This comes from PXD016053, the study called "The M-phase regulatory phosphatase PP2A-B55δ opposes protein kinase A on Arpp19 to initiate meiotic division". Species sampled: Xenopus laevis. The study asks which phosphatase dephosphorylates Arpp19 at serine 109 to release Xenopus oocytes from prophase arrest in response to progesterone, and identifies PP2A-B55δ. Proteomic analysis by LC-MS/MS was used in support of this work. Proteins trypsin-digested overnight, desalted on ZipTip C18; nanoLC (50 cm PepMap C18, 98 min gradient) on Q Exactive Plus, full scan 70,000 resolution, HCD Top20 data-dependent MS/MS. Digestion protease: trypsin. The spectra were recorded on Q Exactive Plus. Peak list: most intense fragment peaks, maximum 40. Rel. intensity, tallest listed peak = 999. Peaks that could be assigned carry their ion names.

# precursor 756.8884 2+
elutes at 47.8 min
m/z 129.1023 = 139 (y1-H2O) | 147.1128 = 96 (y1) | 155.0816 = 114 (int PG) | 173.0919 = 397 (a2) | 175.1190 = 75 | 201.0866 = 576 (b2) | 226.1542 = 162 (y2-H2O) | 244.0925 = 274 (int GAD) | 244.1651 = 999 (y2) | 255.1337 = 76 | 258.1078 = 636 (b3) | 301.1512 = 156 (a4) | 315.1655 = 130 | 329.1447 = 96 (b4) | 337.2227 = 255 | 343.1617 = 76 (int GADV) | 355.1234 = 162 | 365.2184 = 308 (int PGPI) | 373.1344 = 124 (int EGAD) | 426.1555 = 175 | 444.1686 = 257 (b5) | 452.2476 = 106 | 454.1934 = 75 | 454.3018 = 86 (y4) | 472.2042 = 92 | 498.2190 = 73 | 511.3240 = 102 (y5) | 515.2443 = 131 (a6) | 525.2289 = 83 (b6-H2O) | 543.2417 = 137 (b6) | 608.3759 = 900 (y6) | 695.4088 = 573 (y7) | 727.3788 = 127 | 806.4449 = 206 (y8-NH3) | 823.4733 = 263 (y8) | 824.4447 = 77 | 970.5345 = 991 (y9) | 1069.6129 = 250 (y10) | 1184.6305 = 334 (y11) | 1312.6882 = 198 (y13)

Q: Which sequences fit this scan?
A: AEGADVFQSPGPIPK
Certainty: firm, 99%
Lower-ranked matches: n/a

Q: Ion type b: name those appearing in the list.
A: b2, b3, b4, b5 and b6.